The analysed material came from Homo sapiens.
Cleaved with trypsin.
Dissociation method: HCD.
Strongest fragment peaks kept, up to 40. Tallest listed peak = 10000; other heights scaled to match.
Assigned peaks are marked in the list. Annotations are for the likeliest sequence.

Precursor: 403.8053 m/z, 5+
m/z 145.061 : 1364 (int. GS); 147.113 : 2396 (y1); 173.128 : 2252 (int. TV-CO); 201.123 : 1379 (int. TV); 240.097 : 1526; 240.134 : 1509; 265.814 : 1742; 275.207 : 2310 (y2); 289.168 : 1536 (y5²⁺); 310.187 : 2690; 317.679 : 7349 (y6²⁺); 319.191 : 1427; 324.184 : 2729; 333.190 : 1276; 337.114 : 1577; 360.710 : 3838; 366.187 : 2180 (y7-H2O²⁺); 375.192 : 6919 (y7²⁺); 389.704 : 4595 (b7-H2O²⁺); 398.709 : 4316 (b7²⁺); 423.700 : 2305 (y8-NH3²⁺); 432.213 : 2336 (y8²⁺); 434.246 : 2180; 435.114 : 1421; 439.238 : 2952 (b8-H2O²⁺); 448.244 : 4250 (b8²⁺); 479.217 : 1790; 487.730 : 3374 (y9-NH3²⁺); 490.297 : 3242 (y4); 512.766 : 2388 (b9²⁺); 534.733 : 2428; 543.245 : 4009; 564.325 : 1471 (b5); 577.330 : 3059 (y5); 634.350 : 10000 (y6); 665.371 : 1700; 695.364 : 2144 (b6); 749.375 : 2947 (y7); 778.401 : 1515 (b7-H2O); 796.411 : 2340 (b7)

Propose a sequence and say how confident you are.
AKHNLMTVEQNN(deam)GSSQKK
Reliability: almost certain

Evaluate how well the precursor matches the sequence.
Error 0.0 ppm vs. calculated m/z 403.8053.